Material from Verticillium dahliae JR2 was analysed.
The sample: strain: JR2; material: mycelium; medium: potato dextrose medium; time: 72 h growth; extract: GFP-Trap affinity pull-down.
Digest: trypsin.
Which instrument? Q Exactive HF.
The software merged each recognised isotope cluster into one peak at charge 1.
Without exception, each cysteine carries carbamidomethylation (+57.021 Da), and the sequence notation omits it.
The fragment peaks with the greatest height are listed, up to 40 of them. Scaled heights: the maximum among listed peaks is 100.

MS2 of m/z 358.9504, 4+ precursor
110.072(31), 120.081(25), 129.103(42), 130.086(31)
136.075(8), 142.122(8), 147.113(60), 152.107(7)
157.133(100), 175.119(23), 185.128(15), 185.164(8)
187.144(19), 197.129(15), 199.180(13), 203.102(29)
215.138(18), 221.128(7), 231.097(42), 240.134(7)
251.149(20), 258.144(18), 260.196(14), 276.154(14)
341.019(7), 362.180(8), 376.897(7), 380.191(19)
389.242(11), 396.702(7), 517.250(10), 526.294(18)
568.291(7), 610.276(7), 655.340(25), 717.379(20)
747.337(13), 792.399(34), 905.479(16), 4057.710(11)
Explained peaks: y1 (147.113), y2 (276.154), y3 (389.242), y4 (526.294), y5 (655.340), y6 (792.399), y6 2+ (396.702), y7 (905.479), y9 2+ (568.291), b2 (185.128), y1-H2O (129.103), y1-NH3 (130.086), y2-H2O (258.144), a2 (157.133), int LT-CO (187.144), int LT-H2O (197.129), int TE-CO (203.102), int LT (215.138), int TE (231.097), int IH (251.149), int EIH-H2O (362.180), int EIH (380.191), int IHEH (517.250), immonium H (110.072)
Hits: {"ALLTEIHEHLEK": 0.99}
Molecular formula: C64H105N17O20
Precursor mass error: +0.2 ppm
Explained intensity: 77%
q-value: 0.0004